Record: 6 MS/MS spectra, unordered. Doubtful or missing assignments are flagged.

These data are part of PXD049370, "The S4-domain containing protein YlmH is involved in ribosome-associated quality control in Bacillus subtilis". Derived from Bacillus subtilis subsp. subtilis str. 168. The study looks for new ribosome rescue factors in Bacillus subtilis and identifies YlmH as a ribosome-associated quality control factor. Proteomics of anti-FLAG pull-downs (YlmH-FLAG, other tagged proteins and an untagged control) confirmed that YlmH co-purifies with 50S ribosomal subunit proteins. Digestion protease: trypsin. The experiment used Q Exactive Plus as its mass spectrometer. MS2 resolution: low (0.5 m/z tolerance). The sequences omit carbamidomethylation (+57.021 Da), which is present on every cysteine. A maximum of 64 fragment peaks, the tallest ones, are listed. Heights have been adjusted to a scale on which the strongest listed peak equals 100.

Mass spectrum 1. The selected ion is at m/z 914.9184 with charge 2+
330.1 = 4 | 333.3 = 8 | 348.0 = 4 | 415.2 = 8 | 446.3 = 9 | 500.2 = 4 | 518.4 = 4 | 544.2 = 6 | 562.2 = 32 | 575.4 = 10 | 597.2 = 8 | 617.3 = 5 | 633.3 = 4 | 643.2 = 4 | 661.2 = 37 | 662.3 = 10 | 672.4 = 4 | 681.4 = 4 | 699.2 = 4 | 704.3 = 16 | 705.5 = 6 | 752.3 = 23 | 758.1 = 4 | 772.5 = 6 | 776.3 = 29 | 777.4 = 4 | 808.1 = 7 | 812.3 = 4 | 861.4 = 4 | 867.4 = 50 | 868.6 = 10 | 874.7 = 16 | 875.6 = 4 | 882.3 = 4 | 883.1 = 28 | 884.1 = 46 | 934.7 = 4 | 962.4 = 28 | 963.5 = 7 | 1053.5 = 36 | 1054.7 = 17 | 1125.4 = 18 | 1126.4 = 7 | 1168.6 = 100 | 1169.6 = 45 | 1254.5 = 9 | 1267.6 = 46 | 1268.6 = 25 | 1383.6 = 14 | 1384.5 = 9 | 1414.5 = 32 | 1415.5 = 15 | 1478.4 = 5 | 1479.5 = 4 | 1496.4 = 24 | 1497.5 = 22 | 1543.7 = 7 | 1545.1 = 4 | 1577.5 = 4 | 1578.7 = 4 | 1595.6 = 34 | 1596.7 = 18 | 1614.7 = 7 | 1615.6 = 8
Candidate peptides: {"(+26)-TSAEM(ox)VDWYEELVSK": "85%"}
Modified residues: an acetaldehyde adduct on the N-terminus and oxidation on M5 | Backbone bonds with an ion: 12 of 14 | Protein match: Enolase (eno, P37869) | Protein's organism: Bacillus subtilis | Precursor neutral mass: 1827.822 Da
Labelled peaks:
330.1 = 4 (none) | 333.3 = 8 (y3) | 348.0 = 4 (none) | 415.2 = 8 (b4) | 446.3 = 9 (y4) | 500.2 = 4 (none) | 518.4 = 4 (none) | 544.2 = 6 (b5-H2O) | 562.2 = 32 (b5) | 575.4 = 10 (y5) | 597.2 = 8 (none) | 617.3 = 5 (none) | 633.3 = 4 (a6) | 643.2 = 4 (b6-H2O) | 661.2 = 37 (b6) | 662.3 = 10 (b6 M+1) | 672.4 = 4 (none) | 681.4 = 4 (none) | 699.2 = 4 (none) | 704.3 = 16 (y6) | 705.5 = 6 (y6 M+1) | 752.3 = 23 (none) | 758.1 = 4 (b7-H2O) | 772.5 = 6 (y12^2) | 776.3 = 29 (b7) | 777.4 = 4 (b7 M+1) | 808.1 = 7 (y13^2) | 812.3 = 4 (none) | 861.4 = 4 (none) | 867.4 = 50 (y7) | 868.6 = 10 (y7 M+1) | 874.7 = 16 (none) | 875.6 = 4 (none) | 882.3 = 4 (none) | 883.1 = 28 (none) | 884.1 = 46 (none) | 934.7 = 4 (none) | 962.4 = 28 (b8) | 963.5 = 7 (b8 M+1) | 1053.5 = 36 (y8) | 1054.7 = 17 (none) | 1125.4 = 18 (b9) | 1126.4 = 7 (b9 M+1) | 1168.6 = 100 (y9) | 1169.6 = 45 (y9 M+1) | 1254.5 = 9 (b10) | 1267.6 = 46 (y10) | 1268.6 = 25 (y10 M+1) | 1383.6 = 14 (b11) | 1384.5 = 9 (b11 M+1) | 1414.5 = 32 (y11) | 1415.5 = 15 (y11 M+1) | 1478.4 = 5 (none) | 1479.5 = 4 (none) | 1496.4 = 24 (b12) | 1497.5 = 22 (b12 M+1) | 1543.7 = 7 (y12) | 1545.1 = 4 (none) | 1577.5 = 4 (none) | 1578.7 = 4 (none) | 1595.6 = 34 (b13) | 1596.7 = 18 (none) | 1614.7 = 7 (y13) | 1615.6 = 8 (y13 M+1)

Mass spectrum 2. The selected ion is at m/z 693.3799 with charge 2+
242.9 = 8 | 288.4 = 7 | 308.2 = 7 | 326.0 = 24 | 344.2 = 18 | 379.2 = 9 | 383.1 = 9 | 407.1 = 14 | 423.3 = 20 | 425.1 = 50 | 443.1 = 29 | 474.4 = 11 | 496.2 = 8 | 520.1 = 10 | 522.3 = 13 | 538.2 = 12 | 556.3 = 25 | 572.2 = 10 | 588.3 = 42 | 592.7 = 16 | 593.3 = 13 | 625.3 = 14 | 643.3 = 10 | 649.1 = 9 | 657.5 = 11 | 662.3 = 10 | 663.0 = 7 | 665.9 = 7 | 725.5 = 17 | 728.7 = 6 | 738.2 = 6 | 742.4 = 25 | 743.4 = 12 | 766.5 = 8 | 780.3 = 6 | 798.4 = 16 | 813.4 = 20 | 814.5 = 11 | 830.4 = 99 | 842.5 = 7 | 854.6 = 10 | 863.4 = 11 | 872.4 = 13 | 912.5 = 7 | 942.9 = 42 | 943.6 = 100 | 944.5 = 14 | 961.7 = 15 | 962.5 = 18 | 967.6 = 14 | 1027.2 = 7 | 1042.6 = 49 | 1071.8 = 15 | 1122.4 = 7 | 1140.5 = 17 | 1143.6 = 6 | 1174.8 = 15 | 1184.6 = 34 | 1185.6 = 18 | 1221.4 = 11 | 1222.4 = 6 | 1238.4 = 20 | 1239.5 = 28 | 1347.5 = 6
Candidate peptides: {"(ac)-EATVLELNDLVK": "85%"}
Modified residues: acetylation on the N-terminus | Chemical formula: C61H104N14O22 | Backbone bonds with an ion: 8 of 11 | Protein match: Large ribosomal subunit protein bL12 (rplL, P02394) | Protein's organism: Bacillus subtilis | Precursor neutral mass: 1384.745 Da
Labelled peaks:
242.9 = 8 (none) | 288.4 = 7 (none) | 308.2 = 7 (none) | 326.0 = 24 (b3-H2O) | 344.2 = 18 (b3) | 379.2 = 9 (none) | 383.1 = 9 (none) | 407.1 = 14 (none) | 423.3 = 20 (none) | 425.1 = 50 (b4-H2O) | 443.1 = 29 (b4) | 474.4 = 11 (none) | 496.2 = 8 (none) | 520.1 = 10 (none) | 522.3 = 13 (none) | 538.2 = 12 (b5-H2O) | 556.3 = 25 (b5) | 572.2 = 10 (y10^2) | 588.3 = 42 (y5) | 592.7 = 16 (none) | 593.3 = 13 (none) | 625.3 = 14 (none) | 643.3 = 10 (none) | 649.1 = 9 (none) | 657.5 = 11 (none) | 662.3 = 10 (none) | 663.0 = 7 (none) | 665.9 = 7 (none) | 725.5 = 17 (none) | 728.7 = 6 (none) | 738.2 = 6 (none) | 742.4 = 25 (none) | 743.4 = 12 (none) | 766.5 = 8 (none) | 780.3 = 6 (b7-H2O) | 798.4 = 16 (b7) | 813.4 = 20 (y7-NH3) | 814.5 = 11 (y7-NH3 M+1) | 830.4 = 99 (y7) | 842.5 = 7 (none) | 854.6 = 10 (none) | 863.4 = 11 (none) | 872.4 = 13 (none) | 912.5 = 7 (b8) | 942.9 = 42 (none) | 943.6 = 100 (y8) | 944.5 = 14 (y8 M+1) | 961.7 = 15 (none) | 962.5 = 18 (none) | 967.6 = 14 (none) | 1027.2 = 7 (none) | 1042.6 = 49 (y9) | 1071.8 = 15 (none) | 1122.4 = 7 (b10-H2O) | 1140.5 = 17 (b10) | 1143.6 = 6 (y10) | 1174.8 = 15 (none) | 1184.6 = 34 (none) | 1185.6 = 18 (none) | 1221.4 = 11 (none) | 1222.4 = 6 (none) | 1238.4 = 20 (none) | 1239.5 = 28 (b11) | 1347.5 = 6 (none)

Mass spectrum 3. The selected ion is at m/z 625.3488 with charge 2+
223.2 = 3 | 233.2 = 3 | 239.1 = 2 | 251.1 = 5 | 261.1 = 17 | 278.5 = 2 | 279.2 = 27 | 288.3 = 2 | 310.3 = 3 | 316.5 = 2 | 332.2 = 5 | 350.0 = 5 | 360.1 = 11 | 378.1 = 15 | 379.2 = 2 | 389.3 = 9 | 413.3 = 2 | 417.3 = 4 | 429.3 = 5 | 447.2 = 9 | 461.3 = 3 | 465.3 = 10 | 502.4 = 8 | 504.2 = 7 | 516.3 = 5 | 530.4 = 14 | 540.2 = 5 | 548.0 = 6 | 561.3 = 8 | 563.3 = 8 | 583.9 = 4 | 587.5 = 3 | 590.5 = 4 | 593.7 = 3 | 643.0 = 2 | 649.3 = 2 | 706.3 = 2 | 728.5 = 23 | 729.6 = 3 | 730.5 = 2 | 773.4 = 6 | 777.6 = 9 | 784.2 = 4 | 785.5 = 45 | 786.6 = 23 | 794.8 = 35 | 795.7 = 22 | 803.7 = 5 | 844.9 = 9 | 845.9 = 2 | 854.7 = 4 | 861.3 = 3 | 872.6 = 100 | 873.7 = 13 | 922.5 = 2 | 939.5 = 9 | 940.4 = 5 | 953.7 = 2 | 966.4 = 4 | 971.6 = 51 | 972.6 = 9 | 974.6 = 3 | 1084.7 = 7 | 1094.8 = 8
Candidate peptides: {"(fo)-HLVSGPEIITR": "80%"}
Precursor neutral mass: 1248.683 Da
Labelled peaks:
223.2 = 3 (none) | 233.2 = 3 (none) | 239.1 = 2 (none) | 251.1 = 5 (none) | 261.1 = 17 (b2-H2O) | 278.5 = 2 (none) | 279.2 = 27 (b2) | 288.3 = 2 (none) | 310.3 = 3 (none) | 316.5 = 2 (none) | 332.2 = 5 (none) | 350.0 = 5 (none) | 360.1 = 11 (b3-H2O) | 378.1 = 15 (b3) | 379.2 = 2 (b3 M+1) | 389.3 = 9 (y3) | 413.3 = 2 (none) | 417.3 = 4 (none) | 429.3 = 5 (none) | 447.2 = 9 (b4-H2O) | 461.3 = 3 (none) | 465.3 = 10 (b4) | 502.4 = 8 (y4) | 504.2 = 7 (none) | 516.3 = 5 (none) | 530.4 = 14 (none) | 540.2 = 5 (none) | 548.0 = 6 (none) | 561.3 = 8 (none) | 563.3 = 8 (none) | 583.9 = 4 (none) | 587.5 = 3 (none) | 590.5 = 4 (none) | 593.7 = 3 (none) | 643.0 = 2 (none) | 649.3 = 2 (none) | 706.3 = 2 (none) | 728.5 = 23 (y6) | 729.6 = 3 (y6 M+1) | 730.5 = 2 (none) | 773.4 = 6 (none) | 777.6 = 9 (none) | 784.2 = 4 (none) | 785.5 = 45 (y7) | 786.6 = 23 (y7 M+1) | 794.8 = 35 (none) | 795.7 = 22 (none) | 803.7 = 5 (none) | 844.9 = 9 (none) | 845.9 = 2 (none) | 854.7 = 4 (none) | 861.3 = 3 (none) | 872.6 = 100 (y8) | 873.7 = 13 (y8 M+1) | 922.5 = 2 (none) | 939.5 = 9 (none) | 940.4 = 5 (none) | 953.7 = 2 (y9-H2O) | 966.4 = 4 (none) | 971.6 = 51 (y9) | 972.6 = 9 (y9 M+1) | 974.6 = 3 (b9) | 1084.7 = 7 (y10) | 1094.8 = 8 (none)

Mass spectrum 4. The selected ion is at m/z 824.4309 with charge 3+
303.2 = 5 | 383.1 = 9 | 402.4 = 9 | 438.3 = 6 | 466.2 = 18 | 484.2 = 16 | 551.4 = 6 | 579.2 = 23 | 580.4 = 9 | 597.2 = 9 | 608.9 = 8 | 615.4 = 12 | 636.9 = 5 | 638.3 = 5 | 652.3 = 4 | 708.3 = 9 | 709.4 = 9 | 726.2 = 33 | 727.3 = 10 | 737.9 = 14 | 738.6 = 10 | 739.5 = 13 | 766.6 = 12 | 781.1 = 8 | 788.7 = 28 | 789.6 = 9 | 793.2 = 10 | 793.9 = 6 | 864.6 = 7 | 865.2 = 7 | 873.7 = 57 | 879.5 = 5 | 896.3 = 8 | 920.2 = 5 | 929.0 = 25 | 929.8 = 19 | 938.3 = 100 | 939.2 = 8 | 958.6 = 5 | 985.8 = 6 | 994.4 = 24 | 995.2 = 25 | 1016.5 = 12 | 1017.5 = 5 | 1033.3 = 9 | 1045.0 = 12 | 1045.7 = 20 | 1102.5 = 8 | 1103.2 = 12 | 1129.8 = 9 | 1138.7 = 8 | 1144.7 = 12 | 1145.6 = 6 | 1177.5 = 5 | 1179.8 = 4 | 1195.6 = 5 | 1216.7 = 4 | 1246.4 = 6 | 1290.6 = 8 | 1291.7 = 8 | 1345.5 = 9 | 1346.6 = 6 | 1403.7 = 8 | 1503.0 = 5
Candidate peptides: {"(+26)-LGADTIEIGTGNSSIHQLSLYQK": "85%"}
Modified residues: an acetaldehyde adduct on the N-terminus | Backbone bonds with an ion: 15 of 22 | Protein match: Uncharacterized N-acetyltransferase YvbK (yvbK, O32248) | Protein's organism: Bacillus subtilis | Precursor neutral mass: 2470.271 Da
Labelled peaks:
303.2 = 5 (none) | 383.1 = 9 (b4) | 402.4 = 9 (none) | 438.3 = 6 (y3) | 466.2 = 18 (b5-H2O) | 484.2 = 16 (b5) | 551.4 = 6 (y4) | 579.2 = 23 (b6-H2O) | 580.4 = 9 (b6-H2O M+1) | 597.2 = 9 (b6) | 608.9 = 8 (y10^2) | 615.4 = 12 (none) | 636.9 = 5 (none) | 638.3 = 5 (y5) | 652.3 = 4 (y11^2) | 708.3 = 9 (b7-H2O) | 709.4 = 9 (y12^2) | 726.2 = 33 (b7) | 727.3 = 10 (b7 M+1) | 737.9 = 14 (y13^2) | 738.6 = 10 (none) | 739.5 = 13 (none) | 766.6 = 12 (none) | 781.1 = 8 (none) | 788.7 = 28 (y14^2) | 789.6 = 9 (none) | 793.2 = 10 (none) | 793.9 = 6 (none) | 864.6 = 7 (y16-H2O^2) | 865.2 = 7 (none) | 873.7 = 57 (y16^2) | 879.5 = 5 (y7) | 896.3 = 8 (b9) | 920.2 = 5 (none) | 929.0 = 25 (y17-H2O^2) | 929.8 = 19 (none) | 938.3 = 100 (y17^2) | 939.2 = 8 (none) | 958.6 = 5 (none) | 985.8 = 6 (none) | 994.4 = 24 (y18^2) | 995.2 = 25 (none) | 1016.5 = 12 (y8) | 1017.5 = 5 (none) | 1033.3 = 9 (none) | 1045.0 = 12 (y19^2) | 1045.7 = 20 (none) | 1102.5 = 8 (y20^2) | 1103.2 = 12 (none) | 1129.8 = 9 (y9 or y21-NH3^2) | 1138.7 = 8 (none) | 1144.7 = 12 (none) | 1145.6 = 6 (none) | 1177.5 = 5 (none) | 1179.8 = 4 (none) | 1195.6 = 5 (none) | 1216.7 = 4 (y10) | 1246.4 = 6 (none) | 1290.6 = 8 (none) | 1291.7 = 8 (none) | 1345.5 = 9 (none) | 1346.6 = 6 (none) | 1403.7 = 8 (none) | 1503.0 = 5 (none)

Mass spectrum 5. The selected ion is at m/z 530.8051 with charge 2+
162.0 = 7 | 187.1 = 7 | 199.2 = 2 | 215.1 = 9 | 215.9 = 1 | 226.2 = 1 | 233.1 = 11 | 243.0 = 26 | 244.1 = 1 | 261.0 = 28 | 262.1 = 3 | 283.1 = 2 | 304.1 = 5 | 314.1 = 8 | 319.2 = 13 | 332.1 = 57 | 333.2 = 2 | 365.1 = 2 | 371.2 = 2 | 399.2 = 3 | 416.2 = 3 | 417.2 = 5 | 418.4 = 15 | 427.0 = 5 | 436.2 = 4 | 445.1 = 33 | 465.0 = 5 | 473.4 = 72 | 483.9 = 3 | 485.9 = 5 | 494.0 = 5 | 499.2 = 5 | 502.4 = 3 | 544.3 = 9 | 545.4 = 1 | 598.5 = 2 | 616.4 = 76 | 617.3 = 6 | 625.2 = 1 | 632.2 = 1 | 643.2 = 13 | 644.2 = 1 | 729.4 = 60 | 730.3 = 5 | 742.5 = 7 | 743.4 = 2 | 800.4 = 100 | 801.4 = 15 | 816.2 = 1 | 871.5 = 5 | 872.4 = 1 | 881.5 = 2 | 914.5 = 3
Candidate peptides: {"(ac)-FAALVVVGDK": "85%"}
Modified residues: acetylation on the N-terminus | Chemical formula: C50H81N11O14 | Backbone bonds with an ion: 8 of 9 | Protein match: Small ribosomal subunit protein uS5 (rpsE, P21467) | Protein's organism: Bacillus subtilis | Precursor neutral mass: 1059.596 Da
Labelled peaks:
162.0 = 7 (a1) | 187.1 = 7 (none) | 199.2 = 2 (none) | 215.1 = 9 (none) | 215.9 = 1 (none) | 226.2 = 1 (none) | 233.1 = 11 (a2) | 243.0 = 26 (b2-H2O) | 244.1 = 1 (none) | 261.0 = 28 (b2) | 262.1 = 3 (none) | 283.1 = 2 (none) | 304.1 = 5 (a3) | 314.1 = 8 (b3-H2O) | 319.2 = 13 (y3) | 332.1 = 57 (b3) | 333.2 = 2 (none) | 365.1 = 2 (none) | 371.2 = 2 (none) | 399.2 = 3 (none) | 416.2 = 3 (none) | 417.2 = 5 (a4) | 418.4 = 15 (y4) | 427.0 = 5 (none) | 436.2 = 4 (y9^2) | 445.1 = 33 (b4) | 465.0 = 5 (none) | 473.4 = 72 (none) | 483.9 = 3 (none) | 485.9 = 5 (none) | 494.0 = 5 (none) | 499.2 = 5 (y5-H2O) | 502.4 = 3 (none) | 544.3 = 9 (b5) | 545.4 = 1 (b5 M+1) | 598.5 = 2 (none) | 616.4 = 76 (y6) | 617.3 = 6 (y6 M+1) | 625.2 = 1 (none) | 632.2 = 1 (none) | 643.2 = 13 (b6) | 644.2 = 1 (b6 M+1) | 729.4 = 60 (y7) | 730.3 = 5 (y7 M+1) | 742.5 = 7 (b7) | 743.4 = 2 (b7 M+1) | 800.4 = 100 (y8) | 801.4 = 15 (y8 M+1) | 816.2 = 1 (none) | 871.5 = 5 (y9) | 872.4 = 1 (y9 M+1) | 881.5 = 2 (none) | 914.5 = 3 (b9)

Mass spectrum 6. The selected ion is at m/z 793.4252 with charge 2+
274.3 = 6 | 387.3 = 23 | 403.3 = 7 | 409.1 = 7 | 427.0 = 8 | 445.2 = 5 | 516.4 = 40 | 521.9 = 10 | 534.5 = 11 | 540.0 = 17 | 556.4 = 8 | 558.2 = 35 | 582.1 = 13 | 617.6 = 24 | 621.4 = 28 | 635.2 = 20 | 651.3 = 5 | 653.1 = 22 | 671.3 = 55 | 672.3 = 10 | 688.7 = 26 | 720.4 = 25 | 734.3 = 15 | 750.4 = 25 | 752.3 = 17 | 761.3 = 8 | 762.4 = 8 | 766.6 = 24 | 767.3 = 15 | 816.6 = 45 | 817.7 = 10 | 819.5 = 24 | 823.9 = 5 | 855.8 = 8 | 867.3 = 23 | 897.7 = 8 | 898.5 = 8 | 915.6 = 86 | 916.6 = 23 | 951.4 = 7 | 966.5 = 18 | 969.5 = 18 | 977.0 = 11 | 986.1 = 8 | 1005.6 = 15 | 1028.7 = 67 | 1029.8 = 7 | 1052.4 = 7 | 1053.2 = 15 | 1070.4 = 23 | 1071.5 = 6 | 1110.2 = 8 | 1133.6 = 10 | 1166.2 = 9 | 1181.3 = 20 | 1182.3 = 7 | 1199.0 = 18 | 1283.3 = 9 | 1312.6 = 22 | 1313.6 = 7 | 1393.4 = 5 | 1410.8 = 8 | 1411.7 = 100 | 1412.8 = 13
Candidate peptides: {"(ac)-ESEGLIVQATELVR": "85%"}
Modified residues: acetylation on the N-terminus | Chemical formula: C68H116N18O25 | Backbone bonds with an ion: 11 of 13 | Protein match: Ribonuclease J2 (rnjB, O31760) | Protein's organism: Bacillus subtilis | Precursor neutral mass: 1584.836 Da
Labelled peaks:
274.3 = 6 (y2) | 387.3 = 23 (y3) | 403.3 = 7 (none) | 409.1 = 7 (y7^2) | 427.0 = 8 (none) | 445.2 = 5 (b4) | 516.4 = 40 (y4) | 521.9 = 10 (none) | 534.5 = 11 (none) | 540.0 = 17 (none) | 556.4 = 8 (none) | 558.2 = 35 (b5) | 582.1 = 13 (none) | 617.6 = 24 (y5) | 621.4 = 28 (none) | 635.2 = 20 (none) | 651.3 = 5 (none) | 653.1 = 22 (none) | 671.3 = 55 (b6) | 672.3 = 10 (b6 M+1) | 688.7 = 26 (y6) | 720.4 = 25 (none) | 734.3 = 15 (none) | 750.4 = 25 (none) | 752.3 = 17 (b7-H2O) | 761.3 = 8 (none) | 762.4 = 8 (none) | 766.6 = 24 (none) | 767.3 = 15 (none) | 816.6 = 45 (y7) | 817.7 = 10 (y7 M+1) | 819.5 = 24 (none) | 823.9 = 5 (none) | 855.8 = 8 (none) | 867.3 = 23 (none) | 897.7 = 8 (y8-H2O) | 898.5 = 8 (b8) | 915.6 = 86 (y8) | 916.6 = 23 (y8 M+1) | 951.4 = 7 (b9-H2O) | 966.5 = 18 (none) | 969.5 = 18 (b9) | 977.0 = 11 (none) | 986.1 = 8 (none) | 1005.6 = 15 (none) | 1028.7 = 67 (y9) | 1029.8 = 7 (y9 M+1) | 1052.4 = 7 (none) | 1053.2 = 15 (none) | 1070.4 = 23 (b10) | 1071.5 = 6 (b10 M+1) | 1110.2 = 8 (none) | 1133.6 = 10 (none) | 1166.2 = 9 (none) | 1181.3 = 20 (none) | 1182.3 = 7 (none) | 1199.0 = 18 (y11) | 1283.3 = 9 (none) | 1312.6 = 22 (b12) | 1313.6 = 7 (b12 M+1) | 1393.4 = 5 (none) | 1410.8 = 8 (none) | 1411.7 = 100 (b13) | 1412.8 = 13 (b13 M+1)